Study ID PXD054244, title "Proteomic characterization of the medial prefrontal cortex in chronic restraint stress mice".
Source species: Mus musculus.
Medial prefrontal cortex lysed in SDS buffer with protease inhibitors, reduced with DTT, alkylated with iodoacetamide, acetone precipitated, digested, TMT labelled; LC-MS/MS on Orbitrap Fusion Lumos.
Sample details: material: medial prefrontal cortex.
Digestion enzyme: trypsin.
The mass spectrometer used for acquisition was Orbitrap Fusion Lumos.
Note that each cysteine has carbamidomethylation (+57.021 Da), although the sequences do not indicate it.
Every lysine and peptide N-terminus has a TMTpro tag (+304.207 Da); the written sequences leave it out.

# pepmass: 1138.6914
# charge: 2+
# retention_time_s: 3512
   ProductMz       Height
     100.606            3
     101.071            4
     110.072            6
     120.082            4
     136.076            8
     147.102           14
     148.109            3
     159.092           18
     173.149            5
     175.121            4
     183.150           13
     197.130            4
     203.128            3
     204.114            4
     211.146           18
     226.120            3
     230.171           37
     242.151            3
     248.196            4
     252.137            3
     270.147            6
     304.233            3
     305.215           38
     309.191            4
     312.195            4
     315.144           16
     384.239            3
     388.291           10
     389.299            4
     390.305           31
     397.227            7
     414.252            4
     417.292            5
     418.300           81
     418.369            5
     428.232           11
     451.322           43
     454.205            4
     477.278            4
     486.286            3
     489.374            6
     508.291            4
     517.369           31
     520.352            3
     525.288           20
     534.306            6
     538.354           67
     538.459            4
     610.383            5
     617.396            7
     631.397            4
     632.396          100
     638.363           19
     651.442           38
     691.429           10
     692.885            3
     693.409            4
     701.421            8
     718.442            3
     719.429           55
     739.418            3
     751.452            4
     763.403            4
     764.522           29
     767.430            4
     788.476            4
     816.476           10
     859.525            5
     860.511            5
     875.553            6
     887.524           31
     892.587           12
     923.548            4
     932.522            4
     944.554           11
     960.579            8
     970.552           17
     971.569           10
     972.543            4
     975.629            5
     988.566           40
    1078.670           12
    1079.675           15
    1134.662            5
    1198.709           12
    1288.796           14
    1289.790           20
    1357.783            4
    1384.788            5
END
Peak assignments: 451.322 -> y1+ +K | 538.354 -> y2+ +S | 651.442 -> y3+ +I | 764.522 -> y4+ +L | 892.587 -> y5+ +Q | 1078.670 -> y6+ +W | 1288.796 -> y8+ +PI | 418.300 -> b1+ +L | 517.369 -> b2+ +V | 632.396 -> b3+ +D | 719.429 -> b4+ +S | 816.476 -> b5+ +P | 887.524 -> b6+ +A | 988.566 -> b7+ +T | 1198.709 -> b9+ +PI | 1384.788 -> b10+ +W | 520.352 -> y2-H2O+ | 875.553 -> y5-NH3+ | 701.421 -> b4-H2O+ | 970.552 -> b7-H2O+ | 390.305 -> a1+ | 489.374 -> a2+ | 859.525 -> a6+ | 960.579 -> a7+ | 183.150 -> internal-PI-CO | 211.146 -> internal-PI | 242.151 -> internal-QL | 252.137 -> internal-PAT-H2O | 270.147 -> internal-PAT | 312.195 -> internal-TPI | 315.144 -> internal-WQ | 397.227 -> internal-PIW | 428.232 -> internal-IWQ | 525.288 -> internal-PIWQ | 751.452 -> internal-PIWQLI | 101.071 -> imm(Q) | 159.092 -> imm(W) | 305.215 -> cleaved tag | 1079.675 -> y6+ 13C | 1289.790 -> y8+ 13C
Putative peptide: LVDSPATPIWQLISK [90%]
PTMs: only the fixed ones | Formula: C94[13C]14H176N20[15N]4O28 | Share of listed intensity explained: 75%